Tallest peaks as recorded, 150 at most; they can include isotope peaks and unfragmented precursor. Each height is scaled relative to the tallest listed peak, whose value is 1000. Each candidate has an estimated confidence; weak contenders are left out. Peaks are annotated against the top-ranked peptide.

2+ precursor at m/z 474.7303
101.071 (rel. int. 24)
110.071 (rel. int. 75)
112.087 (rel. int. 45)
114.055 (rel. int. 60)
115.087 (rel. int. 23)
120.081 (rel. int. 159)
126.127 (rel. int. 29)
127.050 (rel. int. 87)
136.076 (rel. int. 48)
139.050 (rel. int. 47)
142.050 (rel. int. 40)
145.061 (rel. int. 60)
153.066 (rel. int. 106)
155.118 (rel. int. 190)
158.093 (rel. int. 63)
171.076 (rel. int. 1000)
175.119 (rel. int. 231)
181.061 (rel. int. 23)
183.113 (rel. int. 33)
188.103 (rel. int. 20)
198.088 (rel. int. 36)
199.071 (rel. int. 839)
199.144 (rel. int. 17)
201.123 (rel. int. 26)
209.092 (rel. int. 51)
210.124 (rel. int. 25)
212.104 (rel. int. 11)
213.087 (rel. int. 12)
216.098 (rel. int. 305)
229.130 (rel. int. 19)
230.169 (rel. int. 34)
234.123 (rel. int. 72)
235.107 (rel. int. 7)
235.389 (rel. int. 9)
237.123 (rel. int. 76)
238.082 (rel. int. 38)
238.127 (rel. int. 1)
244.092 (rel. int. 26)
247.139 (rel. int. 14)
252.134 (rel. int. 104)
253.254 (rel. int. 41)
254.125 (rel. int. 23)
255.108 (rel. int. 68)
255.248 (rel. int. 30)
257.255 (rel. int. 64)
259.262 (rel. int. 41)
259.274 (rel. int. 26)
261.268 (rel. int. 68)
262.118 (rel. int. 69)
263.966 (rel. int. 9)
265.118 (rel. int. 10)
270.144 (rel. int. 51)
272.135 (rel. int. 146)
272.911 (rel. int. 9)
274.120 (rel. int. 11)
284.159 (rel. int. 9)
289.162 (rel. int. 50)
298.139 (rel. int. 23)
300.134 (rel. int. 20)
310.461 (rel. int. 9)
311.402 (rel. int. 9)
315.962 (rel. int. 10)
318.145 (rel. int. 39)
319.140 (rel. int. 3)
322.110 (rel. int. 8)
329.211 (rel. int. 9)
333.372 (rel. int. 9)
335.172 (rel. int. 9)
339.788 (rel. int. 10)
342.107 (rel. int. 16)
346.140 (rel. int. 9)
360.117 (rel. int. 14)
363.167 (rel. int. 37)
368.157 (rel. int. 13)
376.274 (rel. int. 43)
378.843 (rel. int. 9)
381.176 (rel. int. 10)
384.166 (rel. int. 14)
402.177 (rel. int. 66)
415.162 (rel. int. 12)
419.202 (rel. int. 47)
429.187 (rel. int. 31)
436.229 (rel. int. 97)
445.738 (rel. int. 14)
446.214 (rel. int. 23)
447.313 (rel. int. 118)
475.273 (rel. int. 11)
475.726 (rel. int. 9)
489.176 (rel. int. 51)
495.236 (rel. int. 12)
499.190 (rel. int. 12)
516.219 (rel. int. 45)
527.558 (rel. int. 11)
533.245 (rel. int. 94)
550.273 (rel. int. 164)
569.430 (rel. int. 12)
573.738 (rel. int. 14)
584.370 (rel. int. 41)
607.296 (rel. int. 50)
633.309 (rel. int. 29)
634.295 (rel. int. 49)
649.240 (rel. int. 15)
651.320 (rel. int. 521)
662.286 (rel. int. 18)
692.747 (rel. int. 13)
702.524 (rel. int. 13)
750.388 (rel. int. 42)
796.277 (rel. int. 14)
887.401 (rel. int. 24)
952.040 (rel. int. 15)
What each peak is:
175.119	y_1 +R
289.162	y_2 +N
436.229	y_3 +F
550.273	y_4 +N
651.320	y_5 +T
750.388	y_6 +V
142.050	b_1 +(+26.02)-D
199.071	b_2 +G
298.139	b_3 +V
158.093	y_1-NH3
272.135	y_2-NH3
419.202	y_3-NH3
533.245	y_4-NH3
633.309	y_5-H2O
634.295	y_5-NH3
181.061	b_2-H2O
381.176	b_4-H2O
114.055	a_1
171.076	a_2
270.144	a_3
183.113	int VT-H2O
188.103	int TN-CO
198.088	int TN-H2O
201.123	int VT
216.098	int TN
234.123	int NF-CO
262.118	int NF
363.167	int TNF
112.087	R-NH3 immonium
120.081	F immonium
Suggested sequence: (+26.02)-DGVTNFNR (high)
Mods: an acetaldehyde adduct on the N-terminus
Calculated monoisotopic mass: 947.4461 Da
Backbone bonds with an ion: 7 of 7
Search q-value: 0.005
Protein match: Thymosin beta (MGAL_10B004180, A0A8B6DFA7)
Protein positions: 206-213
Protein's organism: Mytilus galloprovincialis

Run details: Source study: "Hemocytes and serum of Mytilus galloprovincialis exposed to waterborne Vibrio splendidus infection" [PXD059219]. The sample was prepared from Mytilus galloprovincialis. Digestion protease: trypsin. The experiment used LTQ Orbitrap Elite as its mass spectrometer.